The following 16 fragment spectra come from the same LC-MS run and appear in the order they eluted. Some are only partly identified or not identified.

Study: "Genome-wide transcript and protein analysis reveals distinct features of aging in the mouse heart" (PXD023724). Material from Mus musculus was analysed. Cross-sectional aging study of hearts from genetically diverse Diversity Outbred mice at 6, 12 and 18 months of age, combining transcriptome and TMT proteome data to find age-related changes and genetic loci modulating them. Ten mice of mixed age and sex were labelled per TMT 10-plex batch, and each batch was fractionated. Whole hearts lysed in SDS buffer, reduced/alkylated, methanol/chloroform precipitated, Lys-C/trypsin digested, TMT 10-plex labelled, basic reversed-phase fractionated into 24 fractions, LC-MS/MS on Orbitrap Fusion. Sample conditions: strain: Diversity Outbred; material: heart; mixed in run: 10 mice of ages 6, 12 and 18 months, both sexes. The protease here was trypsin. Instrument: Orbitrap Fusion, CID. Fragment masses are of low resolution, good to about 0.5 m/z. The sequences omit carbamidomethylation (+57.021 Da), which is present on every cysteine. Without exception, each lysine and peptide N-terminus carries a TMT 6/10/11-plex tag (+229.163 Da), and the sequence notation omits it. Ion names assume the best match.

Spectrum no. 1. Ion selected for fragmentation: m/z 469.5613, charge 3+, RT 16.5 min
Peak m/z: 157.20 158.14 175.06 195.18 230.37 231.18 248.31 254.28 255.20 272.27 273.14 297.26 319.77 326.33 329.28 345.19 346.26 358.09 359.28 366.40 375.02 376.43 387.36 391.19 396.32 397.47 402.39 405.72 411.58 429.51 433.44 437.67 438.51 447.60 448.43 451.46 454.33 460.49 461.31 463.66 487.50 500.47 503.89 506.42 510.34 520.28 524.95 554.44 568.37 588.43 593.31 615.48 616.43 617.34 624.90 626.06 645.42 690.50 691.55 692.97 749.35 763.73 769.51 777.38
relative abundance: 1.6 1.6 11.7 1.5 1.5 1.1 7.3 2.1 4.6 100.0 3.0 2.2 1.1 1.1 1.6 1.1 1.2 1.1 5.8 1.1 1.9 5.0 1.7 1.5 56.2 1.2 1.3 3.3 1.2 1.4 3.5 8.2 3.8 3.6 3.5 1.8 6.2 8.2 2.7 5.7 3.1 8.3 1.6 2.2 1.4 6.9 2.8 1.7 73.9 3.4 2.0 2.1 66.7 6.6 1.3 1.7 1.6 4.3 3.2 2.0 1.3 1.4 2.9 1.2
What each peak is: 272.27 -> y2+, 568.37 -> b9++, 616.43 -> b4+, 396.32 -> y7++, 175.06 -> y1+, 500.47 -> y4+, 460.49 -> y8++, 617.34 -> b4+ isotope, 454.33 -> b7++, 359.28 -> b1+, 255.20 -> y2-NH3+, 487.50 -> b3+, 524.95 -> y10++, 254.28 -> y2-H2O+
Top candidate: EAGEPGDVEPR with a sodium ion in place of a proton (+21.982 Da); the site is not settled
Estimated confidence: 90%

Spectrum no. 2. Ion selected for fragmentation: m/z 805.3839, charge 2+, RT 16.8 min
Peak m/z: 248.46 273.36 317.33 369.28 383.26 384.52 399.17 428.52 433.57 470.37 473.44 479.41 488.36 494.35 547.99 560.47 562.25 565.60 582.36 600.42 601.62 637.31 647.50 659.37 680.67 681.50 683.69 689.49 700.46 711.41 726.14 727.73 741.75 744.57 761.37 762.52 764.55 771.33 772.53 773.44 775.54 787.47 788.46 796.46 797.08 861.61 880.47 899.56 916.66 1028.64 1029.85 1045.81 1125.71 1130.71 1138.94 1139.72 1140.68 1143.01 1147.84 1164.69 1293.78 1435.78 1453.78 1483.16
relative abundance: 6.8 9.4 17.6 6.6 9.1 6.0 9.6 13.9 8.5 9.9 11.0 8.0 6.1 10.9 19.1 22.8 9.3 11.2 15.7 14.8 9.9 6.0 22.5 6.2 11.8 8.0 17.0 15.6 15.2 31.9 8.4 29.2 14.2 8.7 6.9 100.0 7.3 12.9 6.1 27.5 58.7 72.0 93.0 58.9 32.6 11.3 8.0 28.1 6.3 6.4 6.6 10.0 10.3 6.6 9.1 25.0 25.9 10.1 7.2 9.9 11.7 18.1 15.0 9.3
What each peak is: no ion series assigned
Top candidate: no reliable match

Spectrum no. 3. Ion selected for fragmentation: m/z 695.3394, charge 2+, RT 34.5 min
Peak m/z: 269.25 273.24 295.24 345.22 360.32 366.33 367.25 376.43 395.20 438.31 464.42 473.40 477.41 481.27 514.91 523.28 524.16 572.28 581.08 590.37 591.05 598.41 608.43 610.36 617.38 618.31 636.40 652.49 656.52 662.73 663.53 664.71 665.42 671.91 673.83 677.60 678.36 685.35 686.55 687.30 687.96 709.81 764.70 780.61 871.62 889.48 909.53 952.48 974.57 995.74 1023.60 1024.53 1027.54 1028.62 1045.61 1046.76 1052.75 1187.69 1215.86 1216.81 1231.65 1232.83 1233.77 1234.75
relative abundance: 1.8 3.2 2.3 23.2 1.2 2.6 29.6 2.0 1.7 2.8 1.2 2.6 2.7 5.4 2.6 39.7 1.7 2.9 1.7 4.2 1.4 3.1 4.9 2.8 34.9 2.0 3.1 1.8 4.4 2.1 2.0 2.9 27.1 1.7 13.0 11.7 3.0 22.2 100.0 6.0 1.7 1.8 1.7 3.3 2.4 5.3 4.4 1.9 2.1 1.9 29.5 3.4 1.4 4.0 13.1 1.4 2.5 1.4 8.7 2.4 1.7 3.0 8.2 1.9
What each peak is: 686.55 -> precursor-H2O++, 523.28 -> y4+, 367.25 -> b1+, 1023.60 -> y9+, 608.43 -> b4-H2O+, 636.40 -> y5+, 598.41 -> a4+, 438.31 -> b2+, 524.16 -> y4+ isotope
Top candidate: DAGMQLQGYR + a sodium ion in place of a proton (+21.982 Da) (site open)
Estimated confidence: 90%

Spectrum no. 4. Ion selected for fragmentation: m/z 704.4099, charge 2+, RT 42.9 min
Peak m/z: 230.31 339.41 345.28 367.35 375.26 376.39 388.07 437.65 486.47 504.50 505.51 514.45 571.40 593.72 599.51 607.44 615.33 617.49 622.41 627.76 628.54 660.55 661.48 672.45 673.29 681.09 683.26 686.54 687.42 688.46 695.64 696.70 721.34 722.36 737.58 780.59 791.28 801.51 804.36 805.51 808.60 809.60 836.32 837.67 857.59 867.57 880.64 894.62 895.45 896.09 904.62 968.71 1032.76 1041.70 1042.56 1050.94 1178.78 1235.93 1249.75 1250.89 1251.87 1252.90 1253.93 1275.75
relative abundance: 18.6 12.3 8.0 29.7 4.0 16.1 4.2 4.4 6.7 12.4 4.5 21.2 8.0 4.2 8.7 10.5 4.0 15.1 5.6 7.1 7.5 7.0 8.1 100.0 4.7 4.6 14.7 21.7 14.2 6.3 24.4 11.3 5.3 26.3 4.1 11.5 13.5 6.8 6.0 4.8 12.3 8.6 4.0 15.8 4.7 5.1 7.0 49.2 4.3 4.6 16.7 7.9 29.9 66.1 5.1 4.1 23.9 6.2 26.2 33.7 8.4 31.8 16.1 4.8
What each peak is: 1041.70 -> y7+, 894.62 -> y6+, 1032.76 -> b7+, 367.35 -> b1+, 695.64 -> precursor-H2O++, 514.45 -> b2+, 904.62 -> b6+, 376.39 -> y1+, 837.67 -> y5+, 617.49 -> y3+, 504.50 -> y2+, 339.41 -> a1+, 780.59 -> y4+, 599.51 -> y3-H2O+, 571.40 -> b3+, 628.54 -> b4+, 1042.56 -> y7+ isotope, 505.51 -> y2+ isotope, 895.45 -> y6+ isotope
Top candidate: HFGGYIQK
Estimated confidence: 99%

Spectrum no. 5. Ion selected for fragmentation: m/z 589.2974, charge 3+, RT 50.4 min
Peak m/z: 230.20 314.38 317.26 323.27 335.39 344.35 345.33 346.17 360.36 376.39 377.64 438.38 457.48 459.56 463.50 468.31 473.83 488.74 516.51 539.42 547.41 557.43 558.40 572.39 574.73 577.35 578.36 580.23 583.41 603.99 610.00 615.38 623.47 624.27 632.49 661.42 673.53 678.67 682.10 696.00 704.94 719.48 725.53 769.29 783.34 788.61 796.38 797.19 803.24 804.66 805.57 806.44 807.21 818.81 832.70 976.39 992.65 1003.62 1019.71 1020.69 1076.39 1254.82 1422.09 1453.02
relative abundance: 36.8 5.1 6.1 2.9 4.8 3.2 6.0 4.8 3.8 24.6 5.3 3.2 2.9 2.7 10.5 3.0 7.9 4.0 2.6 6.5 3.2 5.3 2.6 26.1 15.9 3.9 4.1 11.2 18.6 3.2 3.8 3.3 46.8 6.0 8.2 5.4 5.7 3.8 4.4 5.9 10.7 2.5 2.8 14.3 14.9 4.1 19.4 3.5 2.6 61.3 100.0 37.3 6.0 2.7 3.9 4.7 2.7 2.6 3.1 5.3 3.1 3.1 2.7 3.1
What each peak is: 623.47 -> y3+, 572.39 -> b8++ or b3-H2O+, 376.39 -> y1+, 583.41 -> precursor-H2O+++, 580.23 -> y8-H2O++ or y8-NH3++, 463.50 -> y2+, 632.49 -> y9++, 317.26 -> b1+, 624.27 -> y3+ isotope, 696.00 -> b10++, 673.53 -> b4-H2O+, 438.38 -> y5++, 725.53 -> y10++, 992.65 -> b7+
Top candidate: SWSTVTTECSK + a sodium ion in place of a proton (+21.982 Da) (site open)
Estimated confidence: 90%

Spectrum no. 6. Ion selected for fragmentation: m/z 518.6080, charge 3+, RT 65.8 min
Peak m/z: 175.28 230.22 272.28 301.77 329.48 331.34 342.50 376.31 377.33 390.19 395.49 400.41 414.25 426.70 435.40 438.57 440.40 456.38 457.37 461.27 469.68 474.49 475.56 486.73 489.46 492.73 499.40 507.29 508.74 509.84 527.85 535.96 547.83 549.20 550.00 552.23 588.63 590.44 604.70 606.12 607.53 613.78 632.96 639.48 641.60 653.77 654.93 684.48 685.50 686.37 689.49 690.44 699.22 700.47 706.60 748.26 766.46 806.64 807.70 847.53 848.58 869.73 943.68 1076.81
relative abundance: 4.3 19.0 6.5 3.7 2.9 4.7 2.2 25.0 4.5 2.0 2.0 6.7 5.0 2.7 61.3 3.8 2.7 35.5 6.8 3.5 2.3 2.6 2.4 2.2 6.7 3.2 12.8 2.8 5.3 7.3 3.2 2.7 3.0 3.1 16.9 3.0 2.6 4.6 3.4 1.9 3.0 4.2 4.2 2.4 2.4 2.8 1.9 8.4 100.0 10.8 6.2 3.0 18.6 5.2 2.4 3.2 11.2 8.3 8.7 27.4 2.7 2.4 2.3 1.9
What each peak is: 685.50 -> b5+, 435.40 -> y7++, 456.38 -> y4+, 550.00 -> b8++, 499.40 -> b3+, 686.37 -> b5+ isotope, 457.37 -> y4+ isotope, 400.41 -> b2+, 272.28 -> y2+, 175.28 -> y1+, 492.73 -> y8++, 474.49 -> b7++
Top candidate: VAVADYVEPSPR and a sodium ion in place of a proton (+21.982 Da), position not fixed by the fragments
Estimated confidence: 90%

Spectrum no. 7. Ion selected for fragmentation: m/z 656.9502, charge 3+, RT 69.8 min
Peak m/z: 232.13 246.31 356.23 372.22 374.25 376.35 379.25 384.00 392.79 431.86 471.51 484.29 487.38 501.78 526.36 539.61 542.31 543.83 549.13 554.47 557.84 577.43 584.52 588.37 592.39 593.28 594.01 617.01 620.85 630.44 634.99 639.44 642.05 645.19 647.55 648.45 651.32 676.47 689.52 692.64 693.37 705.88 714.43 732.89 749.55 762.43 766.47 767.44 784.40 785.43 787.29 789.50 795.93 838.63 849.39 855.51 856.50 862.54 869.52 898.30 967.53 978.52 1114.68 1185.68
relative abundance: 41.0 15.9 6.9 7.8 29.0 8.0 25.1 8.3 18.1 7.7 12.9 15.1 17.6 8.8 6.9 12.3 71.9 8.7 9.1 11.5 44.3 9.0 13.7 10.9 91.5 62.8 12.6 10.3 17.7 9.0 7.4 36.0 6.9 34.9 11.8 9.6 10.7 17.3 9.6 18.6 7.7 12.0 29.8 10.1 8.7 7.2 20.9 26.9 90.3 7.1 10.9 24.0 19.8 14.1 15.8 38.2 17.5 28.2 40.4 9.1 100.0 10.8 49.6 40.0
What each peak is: 967.53 -> b6+, 784.40 -> y6+, 542.31 -> y4+, 1114.68 -> b7+, 557.84 -> b7++, 232.13 -> y2+, 869.52 -> b12++, 1185.68 -> b8+, 855.51 -> y7+, 714.43 -> b10++, 767.44 -> y6-NH3+, 379.25 -> y3+, 766.47 -> y6-H2O+, 795.93 -> b11++, 392.79 -> y6++, 856.50 -> y7+ isotope, 584.52 -> b8-H2O++, 651.32 -> precursor-H2O+++, 898.30 -> b13++, 501.78 -> y8++, 749.55 -> b5+, 785.43 -> y6+ isotope
Top candidate: AMDSDW(diox)FAQNYM(ox)GR
Estimated confidence: 65%
Alternatives: AM(diox)DSDWFAQNYM(ox)GR 20%; another sequence or form 15%
The peaks do not settle the modification site.

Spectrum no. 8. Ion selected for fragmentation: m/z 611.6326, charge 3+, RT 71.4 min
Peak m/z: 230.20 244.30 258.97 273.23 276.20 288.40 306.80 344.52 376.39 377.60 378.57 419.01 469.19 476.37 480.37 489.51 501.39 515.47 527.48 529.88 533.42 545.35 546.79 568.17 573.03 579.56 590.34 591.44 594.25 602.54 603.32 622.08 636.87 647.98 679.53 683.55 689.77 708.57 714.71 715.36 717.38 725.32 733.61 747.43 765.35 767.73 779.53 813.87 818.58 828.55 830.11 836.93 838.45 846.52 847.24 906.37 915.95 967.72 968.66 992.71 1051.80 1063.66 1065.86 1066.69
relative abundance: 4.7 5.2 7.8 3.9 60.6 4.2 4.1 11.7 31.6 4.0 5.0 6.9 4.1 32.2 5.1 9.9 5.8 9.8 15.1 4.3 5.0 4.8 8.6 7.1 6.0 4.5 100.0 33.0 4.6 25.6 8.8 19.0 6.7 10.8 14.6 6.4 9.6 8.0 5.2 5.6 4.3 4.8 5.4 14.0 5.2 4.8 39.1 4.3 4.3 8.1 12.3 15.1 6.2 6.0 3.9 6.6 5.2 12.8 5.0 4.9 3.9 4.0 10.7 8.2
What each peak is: no ion series assigned
Top candidate: no confident match

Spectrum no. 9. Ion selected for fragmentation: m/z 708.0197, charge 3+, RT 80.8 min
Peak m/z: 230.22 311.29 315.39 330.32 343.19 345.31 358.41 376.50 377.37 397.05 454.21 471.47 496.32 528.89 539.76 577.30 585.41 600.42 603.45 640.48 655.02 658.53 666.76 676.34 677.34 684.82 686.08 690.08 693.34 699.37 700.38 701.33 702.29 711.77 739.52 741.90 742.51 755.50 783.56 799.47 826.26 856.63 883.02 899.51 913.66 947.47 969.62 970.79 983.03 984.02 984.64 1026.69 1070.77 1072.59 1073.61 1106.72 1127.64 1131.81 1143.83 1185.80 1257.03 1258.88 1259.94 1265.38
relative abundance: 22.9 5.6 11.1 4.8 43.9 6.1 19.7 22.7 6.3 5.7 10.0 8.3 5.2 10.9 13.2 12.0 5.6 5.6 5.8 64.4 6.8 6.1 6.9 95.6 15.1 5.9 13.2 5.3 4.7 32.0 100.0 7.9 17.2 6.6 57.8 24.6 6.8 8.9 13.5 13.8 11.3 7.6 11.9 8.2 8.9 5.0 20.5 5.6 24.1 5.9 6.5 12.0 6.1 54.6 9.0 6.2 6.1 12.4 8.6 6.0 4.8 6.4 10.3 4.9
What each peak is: 700.38 -> b5+, 640.48 -> y3+, 739.52 -> b6-H2O+, 741.90 -> b12++, 376.50 -> y1+, 969.62 -> y6+, 358.41 -> b1+ or y1-H2O+, 702.29 -> precursor-H2O+++, 783.56 -> b13-H2O++, 577.30 -> b9++, 883.02 -> y14++, 826.26 -> y13++, 755.50 -> y4+, 471.47 -> b2+, 701.33 -> b5+ isotope, 856.63 -> y5+, 377.37 -> y1+ isotope, 1106.72 -> y7+, 970.79 -> y6+ isotope, 585.41 -> b4+, 330.32 -> a1+
Top candidate: QIGGDGMQDITDTYK with a sodium ion in place of a proton (+21.982 Da); the site is not settled
Estimated confidence: 90%

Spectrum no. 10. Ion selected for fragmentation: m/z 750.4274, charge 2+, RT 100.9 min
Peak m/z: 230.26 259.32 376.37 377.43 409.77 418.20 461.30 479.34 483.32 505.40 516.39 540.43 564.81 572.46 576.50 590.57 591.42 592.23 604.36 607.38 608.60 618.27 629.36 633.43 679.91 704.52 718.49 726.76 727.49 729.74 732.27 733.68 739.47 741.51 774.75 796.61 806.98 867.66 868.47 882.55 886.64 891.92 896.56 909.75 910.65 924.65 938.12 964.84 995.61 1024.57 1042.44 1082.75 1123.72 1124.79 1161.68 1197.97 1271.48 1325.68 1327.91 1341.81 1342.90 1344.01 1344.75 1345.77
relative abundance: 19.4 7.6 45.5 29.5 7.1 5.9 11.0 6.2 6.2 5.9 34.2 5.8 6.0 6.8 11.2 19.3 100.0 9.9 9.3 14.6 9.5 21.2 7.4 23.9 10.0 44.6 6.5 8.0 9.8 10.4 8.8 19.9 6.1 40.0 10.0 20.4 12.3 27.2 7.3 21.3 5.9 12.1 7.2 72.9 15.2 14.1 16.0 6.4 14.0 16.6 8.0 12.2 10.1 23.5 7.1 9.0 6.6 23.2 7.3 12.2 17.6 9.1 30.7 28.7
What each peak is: 591.42 -> b3+, 909.75 -> y6+, 376.37 -> y1+, 704.52 -> b4+, 741.51 -> precursor-H2O++, 867.66 -> b5+, 633.43 -> y4+, 1124.79 -> b8+, 796.61 -> y5+, 1024.57 -> y7+, 910.65 -> y6+ isotope, 924.65 -> b6+, 995.61 -> b7+, 576.50 -> y3+, 1123.72 -> y8+, 592.23 -> b3+ isotope, 868.47 -> b5+ isotope, 896.56 -> a6+, 505.40 -> y2+
Top candidate: FVDLYGAQ(deam)K
Estimated confidence: 99%

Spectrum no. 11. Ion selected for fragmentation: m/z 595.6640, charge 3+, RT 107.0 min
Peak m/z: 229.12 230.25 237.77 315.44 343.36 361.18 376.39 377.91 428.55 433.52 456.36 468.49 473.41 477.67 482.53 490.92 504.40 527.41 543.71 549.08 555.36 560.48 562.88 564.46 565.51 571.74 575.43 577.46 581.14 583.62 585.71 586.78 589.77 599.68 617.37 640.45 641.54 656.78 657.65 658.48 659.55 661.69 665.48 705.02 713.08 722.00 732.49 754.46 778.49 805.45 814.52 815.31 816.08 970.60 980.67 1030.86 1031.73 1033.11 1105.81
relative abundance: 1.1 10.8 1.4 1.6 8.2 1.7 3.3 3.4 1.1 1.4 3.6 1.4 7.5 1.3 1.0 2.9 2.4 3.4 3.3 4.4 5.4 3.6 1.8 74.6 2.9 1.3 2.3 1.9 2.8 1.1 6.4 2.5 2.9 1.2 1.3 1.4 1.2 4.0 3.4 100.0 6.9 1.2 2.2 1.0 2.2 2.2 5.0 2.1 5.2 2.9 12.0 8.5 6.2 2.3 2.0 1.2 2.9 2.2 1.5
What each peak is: no ion series assigned
Top candidate: unknown

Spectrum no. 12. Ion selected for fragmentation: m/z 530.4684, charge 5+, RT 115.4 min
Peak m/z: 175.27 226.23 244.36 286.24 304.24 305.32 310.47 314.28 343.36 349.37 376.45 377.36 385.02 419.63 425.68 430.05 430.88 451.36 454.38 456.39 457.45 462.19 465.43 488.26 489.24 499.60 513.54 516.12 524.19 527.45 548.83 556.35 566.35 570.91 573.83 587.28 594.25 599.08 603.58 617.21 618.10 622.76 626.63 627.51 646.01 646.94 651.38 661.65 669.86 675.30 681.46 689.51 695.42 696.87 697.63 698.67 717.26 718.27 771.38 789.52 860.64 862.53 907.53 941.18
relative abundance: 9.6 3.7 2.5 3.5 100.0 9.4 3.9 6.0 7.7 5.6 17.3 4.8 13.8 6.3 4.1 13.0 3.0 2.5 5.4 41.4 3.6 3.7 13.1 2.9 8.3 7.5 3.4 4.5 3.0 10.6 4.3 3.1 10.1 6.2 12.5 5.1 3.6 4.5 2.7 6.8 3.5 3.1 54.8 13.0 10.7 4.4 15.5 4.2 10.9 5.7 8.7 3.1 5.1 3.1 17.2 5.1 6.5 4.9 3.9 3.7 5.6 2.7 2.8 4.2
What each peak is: 304.24 -> y2+, 626.63 -> b4+, 456.39 -> b2+, 697.63 -> b5+, 651.38 -> y17+++, 385.02 -> b6++, 627.51 -> b4+ isotope, 646.01 -> y10++, 527.45 -> b3+, 566.35 -> y4+, 175.27 -> y1+, 681.46 -> y11++, 343.36 -> b1+, 698.67 -> b5+ isotope, 941.18 -> y16++, 457.45 -> b2+ isotope, 286.24 -> y2-H2O+
Top candidate: LLAVAATAPPDAPNREEVFDER and a calcium ion in place of two protons (+37.947 Da), position not fixed by the fragments
Estimated confidence: 90%

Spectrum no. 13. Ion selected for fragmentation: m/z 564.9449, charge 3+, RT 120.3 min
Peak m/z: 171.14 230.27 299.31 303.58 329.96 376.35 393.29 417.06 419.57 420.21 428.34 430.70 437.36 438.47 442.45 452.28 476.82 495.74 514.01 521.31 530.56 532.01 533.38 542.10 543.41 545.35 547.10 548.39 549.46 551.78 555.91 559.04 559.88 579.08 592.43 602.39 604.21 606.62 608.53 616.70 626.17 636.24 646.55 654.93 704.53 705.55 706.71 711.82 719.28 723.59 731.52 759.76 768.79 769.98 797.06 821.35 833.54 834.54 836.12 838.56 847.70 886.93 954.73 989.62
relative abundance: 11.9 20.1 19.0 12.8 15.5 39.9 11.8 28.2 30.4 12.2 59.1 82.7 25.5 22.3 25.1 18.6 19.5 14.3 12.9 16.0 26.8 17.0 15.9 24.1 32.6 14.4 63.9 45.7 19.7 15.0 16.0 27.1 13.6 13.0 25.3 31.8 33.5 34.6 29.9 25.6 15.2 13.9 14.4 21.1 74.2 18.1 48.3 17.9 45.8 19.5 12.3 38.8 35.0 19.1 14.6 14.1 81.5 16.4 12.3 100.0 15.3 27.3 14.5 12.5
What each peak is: 838.56 -> b5+, 704.53 -> y6+, 428.34 -> y7++, 759.76 -> b11++, 608.53 -> y10++, 559.04 -> precursor-H2O+++, 592.43 -> b3+, 442.45 -> y4+, 654.93 -> b9++, 723.59 -> b4+, 705.55 -> y6+ isotope, 711.82 -> b10++, 989.62 -> b6+
Top candidate: TFNMDEYVGLPR plus a sodium ion in place of a proton (+21.982 Da), site not determined
Estimated confidence: 90%

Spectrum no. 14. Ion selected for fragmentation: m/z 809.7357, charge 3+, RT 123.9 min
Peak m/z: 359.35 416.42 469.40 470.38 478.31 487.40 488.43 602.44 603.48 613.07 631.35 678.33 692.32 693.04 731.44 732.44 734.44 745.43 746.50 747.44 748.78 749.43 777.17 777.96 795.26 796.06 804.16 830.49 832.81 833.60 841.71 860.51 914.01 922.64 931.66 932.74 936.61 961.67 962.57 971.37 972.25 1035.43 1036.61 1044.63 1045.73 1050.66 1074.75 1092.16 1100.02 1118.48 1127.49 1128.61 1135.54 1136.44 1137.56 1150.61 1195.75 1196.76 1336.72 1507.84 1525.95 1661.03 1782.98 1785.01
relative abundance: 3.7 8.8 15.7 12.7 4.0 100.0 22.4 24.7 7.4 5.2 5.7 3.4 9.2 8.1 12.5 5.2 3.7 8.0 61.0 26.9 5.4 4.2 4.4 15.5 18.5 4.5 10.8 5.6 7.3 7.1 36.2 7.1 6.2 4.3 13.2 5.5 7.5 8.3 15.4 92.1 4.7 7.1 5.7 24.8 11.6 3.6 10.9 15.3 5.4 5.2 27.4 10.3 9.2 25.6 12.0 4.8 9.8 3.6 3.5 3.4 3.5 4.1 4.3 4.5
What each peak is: 487.40 -> y4+, 971.37 -> b15++, 746.50 -> b4+, 841.71 -> y15++, 1127.49 -> b18++, 747.44 -> b4+ isotope, 1044.63 -> y9+, 602.44 -> y5+, 488.43 -> y4+ isotope, 469.40 -> y4-H2O+, 931.66 -> y8+, 731.44 -> y6+, 1045.73 -> y9+ isotope, 1074.75 -> b7+, 804.16 -> precursor-H2O+++, 1195.75 -> y10+, 692.32 -> b10++, 416.42 -> b1+, 961.67 -> b6+, 860.51 -> b5+, 631.35 -> b3+, 830.49 -> y7+, 932.74 -> y8+ isotope, 732.44 -> y6+ isotope, 359.35 -> y3+, 1196.76 -> y10+ isotope, 1336.72 -> y12-NH3+
Top candidate: WNTDNTLGTEITVEDQLAR plus a sodium ion in place of a proton (+21.982 Da), site not determined
Estimated confidence: 90%

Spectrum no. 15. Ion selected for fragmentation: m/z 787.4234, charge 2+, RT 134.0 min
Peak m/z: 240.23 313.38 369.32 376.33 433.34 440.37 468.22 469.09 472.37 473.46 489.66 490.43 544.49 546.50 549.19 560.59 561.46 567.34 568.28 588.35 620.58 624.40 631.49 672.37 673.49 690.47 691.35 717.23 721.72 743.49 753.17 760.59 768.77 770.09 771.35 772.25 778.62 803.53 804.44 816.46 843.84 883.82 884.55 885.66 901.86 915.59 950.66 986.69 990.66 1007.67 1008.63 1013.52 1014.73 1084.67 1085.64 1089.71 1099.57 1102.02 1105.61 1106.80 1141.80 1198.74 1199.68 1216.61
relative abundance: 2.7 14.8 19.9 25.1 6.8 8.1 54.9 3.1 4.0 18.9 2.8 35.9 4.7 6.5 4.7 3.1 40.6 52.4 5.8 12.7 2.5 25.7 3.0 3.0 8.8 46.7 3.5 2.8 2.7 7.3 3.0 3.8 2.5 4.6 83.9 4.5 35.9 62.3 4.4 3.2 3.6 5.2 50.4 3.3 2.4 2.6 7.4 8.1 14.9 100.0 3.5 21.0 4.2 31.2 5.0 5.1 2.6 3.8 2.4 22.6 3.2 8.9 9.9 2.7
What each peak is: 884.55 -> b6+, 561.46 -> y5+, 490.43 -> y4+, 473.46 -> y4-NH3+, 1198.74 -> b9+, 986.69 -> y9+, 743.49 -> y7-NH3+, 544.49 -> y5-NH3+, 760.59 -> y7+, 885.66 -> b6+ isotope
Top candidate: LEDLLAQADAER isolated at M+1
Estimated confidence: 45%
Alternatives: LEDLLAQ(deam)ADAER 5%; another sequence or form 50%
Either deamidation, or the instrument picked a heavier isotope.

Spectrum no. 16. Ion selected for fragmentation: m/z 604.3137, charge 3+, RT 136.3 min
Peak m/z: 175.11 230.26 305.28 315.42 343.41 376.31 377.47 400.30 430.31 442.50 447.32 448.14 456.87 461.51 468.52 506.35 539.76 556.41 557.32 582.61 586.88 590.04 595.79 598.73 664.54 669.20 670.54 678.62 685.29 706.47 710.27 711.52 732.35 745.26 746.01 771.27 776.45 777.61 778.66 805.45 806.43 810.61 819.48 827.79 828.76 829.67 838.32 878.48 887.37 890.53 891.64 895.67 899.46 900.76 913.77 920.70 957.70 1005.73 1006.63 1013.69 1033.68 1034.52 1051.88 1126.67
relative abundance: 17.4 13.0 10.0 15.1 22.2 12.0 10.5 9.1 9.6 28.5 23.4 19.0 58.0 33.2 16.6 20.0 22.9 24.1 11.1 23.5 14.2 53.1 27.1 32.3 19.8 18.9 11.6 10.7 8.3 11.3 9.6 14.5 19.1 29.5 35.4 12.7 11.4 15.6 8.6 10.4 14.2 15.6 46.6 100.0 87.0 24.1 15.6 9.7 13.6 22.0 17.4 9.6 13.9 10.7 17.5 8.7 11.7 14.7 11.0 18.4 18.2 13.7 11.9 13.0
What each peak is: no ion series assigned
Top candidate: unassigned